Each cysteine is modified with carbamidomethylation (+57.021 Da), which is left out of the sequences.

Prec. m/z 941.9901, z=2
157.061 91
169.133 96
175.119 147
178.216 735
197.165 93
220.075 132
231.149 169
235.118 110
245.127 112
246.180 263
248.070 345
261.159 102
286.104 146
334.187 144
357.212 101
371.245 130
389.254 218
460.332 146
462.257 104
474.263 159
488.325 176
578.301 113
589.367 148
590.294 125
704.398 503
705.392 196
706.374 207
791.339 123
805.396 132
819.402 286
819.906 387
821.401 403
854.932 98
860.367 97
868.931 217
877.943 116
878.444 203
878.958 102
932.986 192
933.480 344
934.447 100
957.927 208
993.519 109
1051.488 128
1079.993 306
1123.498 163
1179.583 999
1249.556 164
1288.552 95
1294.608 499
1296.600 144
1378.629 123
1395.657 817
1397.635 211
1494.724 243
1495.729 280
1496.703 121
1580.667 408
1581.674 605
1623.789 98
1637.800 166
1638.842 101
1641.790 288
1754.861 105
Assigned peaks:
* 246.180 = y2
* 462.257 = y4
* 706.374 = y6
* 993.519 = y8
* 1179.583 = y10
* 590.294 = y10++
* 1294.608 = y11
* 1395.657 = y12
* 1494.724 = y13
* 1641.790 = y14
* 821.401 = y14++
* 1754.861 = y15
* 877.943 = y15++
* 389.254 = b3
* 488.325 = b4
* 589.367 = b5
* 704.398 = b6
* 1637.800 = b14
* 819.402 = b14++
* 868.931 = b15++
* 357.212 = y3-H2O
* 1378.629 = y12-NH3
* 1623.789 = y14-H2O
* 371.245 = b3-H2O
* 932.986 = prec-H2O++
* 933.480 = prec-NH3++
* 245.127 = int. PF
* 261.159 = int. LF
* 819.906 = b14++ M+1
* 878.444 = y15++ M+1
* 1495.729 = y13 M+1
Match: KLFVTN[Deamidated]GERMPFSEVK
Chance of being right: 99%
Modifications: deamidation on N6
Molecular formula: C85H135N21O25S
Error: -0.1 ppm
Backbone bonds with an ion: 11 of 15
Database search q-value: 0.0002
Neutral mass: 1881.966 Da

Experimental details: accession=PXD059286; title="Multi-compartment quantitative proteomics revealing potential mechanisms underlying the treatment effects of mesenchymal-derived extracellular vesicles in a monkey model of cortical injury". In terms of species, the sample is from Macaca mulatta. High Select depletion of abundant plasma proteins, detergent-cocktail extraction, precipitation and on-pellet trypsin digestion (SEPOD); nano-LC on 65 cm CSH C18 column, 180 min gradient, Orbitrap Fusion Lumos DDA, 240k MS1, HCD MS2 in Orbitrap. Sample conditions: material: depleted plasma; health: cortical injury of primary motor cortex; time: 14 days after injury (before second infusion). Digestion protease: trypsin. The peptide ions were fragmented by HCD; the mass spectrometer was Orbitrap Fusion Lumos.